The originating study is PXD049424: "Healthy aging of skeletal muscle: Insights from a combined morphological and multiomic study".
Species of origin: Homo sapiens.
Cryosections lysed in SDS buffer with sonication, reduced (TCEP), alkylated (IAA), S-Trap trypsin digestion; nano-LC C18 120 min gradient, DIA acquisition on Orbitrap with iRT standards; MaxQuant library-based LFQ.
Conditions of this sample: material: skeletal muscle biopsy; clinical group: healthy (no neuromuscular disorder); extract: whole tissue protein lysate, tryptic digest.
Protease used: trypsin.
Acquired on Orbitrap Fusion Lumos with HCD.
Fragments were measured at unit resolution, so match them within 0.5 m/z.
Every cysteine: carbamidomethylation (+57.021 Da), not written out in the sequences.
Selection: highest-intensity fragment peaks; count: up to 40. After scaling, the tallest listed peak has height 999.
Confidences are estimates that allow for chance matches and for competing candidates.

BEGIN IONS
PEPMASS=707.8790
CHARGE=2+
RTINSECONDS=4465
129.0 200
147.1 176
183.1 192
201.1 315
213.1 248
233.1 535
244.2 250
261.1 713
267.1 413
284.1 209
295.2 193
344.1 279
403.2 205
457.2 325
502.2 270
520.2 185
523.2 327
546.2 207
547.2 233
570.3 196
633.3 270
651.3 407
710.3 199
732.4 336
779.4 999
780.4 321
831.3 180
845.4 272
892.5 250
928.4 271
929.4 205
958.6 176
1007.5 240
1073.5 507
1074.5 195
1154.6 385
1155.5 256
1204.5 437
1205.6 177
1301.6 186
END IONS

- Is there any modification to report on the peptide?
  None to report.

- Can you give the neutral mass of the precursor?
  Evaluating 2 × (m/z − 1.00728) gives 1413.743 Da.

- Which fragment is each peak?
  129.0,y(1)-H2O+
147.1,y(1)+
183.1,a(2)+
457.2,b(4)+
502.2,y(4)-H2O+
520.2,y(4)+
570.3,b(5)+
633.3,y(5)+
651.3,y(11)++
732.4,y(6)+
845.4,y(7)+
958.6,y(8)+
1073.5,y(9)+
1074.5,y(9)+ isotope
1204.5,y(10)+
1205.6,y(10)+ isotope
1301.6,y(11)+

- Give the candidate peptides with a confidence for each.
  LPMDLLVLEDEK
Assignment confidence: high

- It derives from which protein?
  Ankyrin repeat domain-containing protein 2 (ANKRD2, Q9GZV1), residues 66 to 77.

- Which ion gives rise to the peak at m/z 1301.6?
  The ion at m/z 1301.6 is y(11)+, corresponding to the last 11 residues (PMDLLVLEDEK), charge 1+.